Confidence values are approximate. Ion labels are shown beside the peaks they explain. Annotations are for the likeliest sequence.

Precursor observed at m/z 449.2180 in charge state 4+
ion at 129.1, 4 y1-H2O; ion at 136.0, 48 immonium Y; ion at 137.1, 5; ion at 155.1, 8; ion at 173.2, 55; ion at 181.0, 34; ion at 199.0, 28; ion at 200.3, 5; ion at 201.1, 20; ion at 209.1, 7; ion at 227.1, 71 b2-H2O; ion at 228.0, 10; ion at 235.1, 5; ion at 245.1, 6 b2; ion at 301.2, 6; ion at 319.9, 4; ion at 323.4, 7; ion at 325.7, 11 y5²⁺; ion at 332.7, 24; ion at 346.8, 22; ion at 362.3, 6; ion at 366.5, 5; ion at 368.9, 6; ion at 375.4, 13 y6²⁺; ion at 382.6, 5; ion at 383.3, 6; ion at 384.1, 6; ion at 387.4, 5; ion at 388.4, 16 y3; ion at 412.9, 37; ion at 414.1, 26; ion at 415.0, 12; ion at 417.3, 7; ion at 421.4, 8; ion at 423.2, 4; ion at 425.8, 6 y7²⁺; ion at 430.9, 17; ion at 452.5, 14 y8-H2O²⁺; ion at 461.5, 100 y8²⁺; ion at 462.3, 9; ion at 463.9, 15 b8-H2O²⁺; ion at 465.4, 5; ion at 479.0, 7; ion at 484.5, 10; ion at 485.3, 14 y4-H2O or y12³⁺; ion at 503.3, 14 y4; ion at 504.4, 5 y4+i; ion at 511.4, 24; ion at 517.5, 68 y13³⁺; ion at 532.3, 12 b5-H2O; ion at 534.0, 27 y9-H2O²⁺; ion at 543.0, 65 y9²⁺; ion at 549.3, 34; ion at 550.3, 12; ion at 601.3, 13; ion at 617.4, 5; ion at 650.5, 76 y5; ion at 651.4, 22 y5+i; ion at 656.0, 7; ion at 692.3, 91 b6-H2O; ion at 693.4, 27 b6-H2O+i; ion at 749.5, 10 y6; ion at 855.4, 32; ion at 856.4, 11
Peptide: EDPHAC(cam)YATVFDKLK
Assignment confidence: very strong, 99%
PTMs: carbamidomethylation on C6
Monoisotopic mass: 1792.8454 Da
Mass error: -1.4 ppm
Matched intensity: 57%
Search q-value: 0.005

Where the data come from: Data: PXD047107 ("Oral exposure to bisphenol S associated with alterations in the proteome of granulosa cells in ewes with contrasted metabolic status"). Sample organism: Ovis aries. Conditions of this sample: strain: Ile-de-France; material: granulosa cells from preovulatory follicles; fraction: gel band 2. Digest: trypsin. The data come from LTQ Orbitrap Velos. Fragment m/z values are accurate only to about 0.5.